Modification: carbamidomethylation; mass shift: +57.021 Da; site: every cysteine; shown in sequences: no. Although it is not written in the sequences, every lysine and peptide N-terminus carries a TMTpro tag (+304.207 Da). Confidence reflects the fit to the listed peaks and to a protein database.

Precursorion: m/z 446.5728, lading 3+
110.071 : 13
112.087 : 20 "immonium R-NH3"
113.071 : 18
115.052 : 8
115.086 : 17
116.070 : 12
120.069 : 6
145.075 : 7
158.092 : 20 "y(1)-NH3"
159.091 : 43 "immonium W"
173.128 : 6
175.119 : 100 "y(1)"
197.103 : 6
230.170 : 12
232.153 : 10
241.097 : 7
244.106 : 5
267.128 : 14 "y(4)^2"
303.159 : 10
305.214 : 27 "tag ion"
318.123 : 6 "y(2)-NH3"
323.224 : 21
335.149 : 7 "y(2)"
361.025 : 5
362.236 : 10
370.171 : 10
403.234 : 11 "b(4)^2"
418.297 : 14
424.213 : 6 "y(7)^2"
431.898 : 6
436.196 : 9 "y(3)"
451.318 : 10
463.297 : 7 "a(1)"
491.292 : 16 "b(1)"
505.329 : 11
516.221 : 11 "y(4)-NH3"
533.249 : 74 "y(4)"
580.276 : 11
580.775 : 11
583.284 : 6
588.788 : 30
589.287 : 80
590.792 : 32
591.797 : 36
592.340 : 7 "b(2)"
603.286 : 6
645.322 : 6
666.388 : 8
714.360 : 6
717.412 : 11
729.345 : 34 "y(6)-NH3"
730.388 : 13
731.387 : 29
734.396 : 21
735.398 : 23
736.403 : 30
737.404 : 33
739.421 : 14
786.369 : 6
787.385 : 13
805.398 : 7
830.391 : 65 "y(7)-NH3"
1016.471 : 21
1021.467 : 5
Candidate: WTGRPTCR - confident, 99%
Chemical formula: C51[13C]7H93N17[15N]2O15S; Calculated mass: 1336.6995 Da; Error: -2.2 ppm; Intensity explained: 41%; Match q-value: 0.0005; Source protein: Complement factor H (CFH, P08603); Location: 1037-1044; Species: Homo sapiens; Observed mass: 1336.697 Da

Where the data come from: Organism: Homo sapiens. The enzyme used for digestion was trypsin. Mass spectrometer Orbitrap Exploris 480, fragmentation HCD.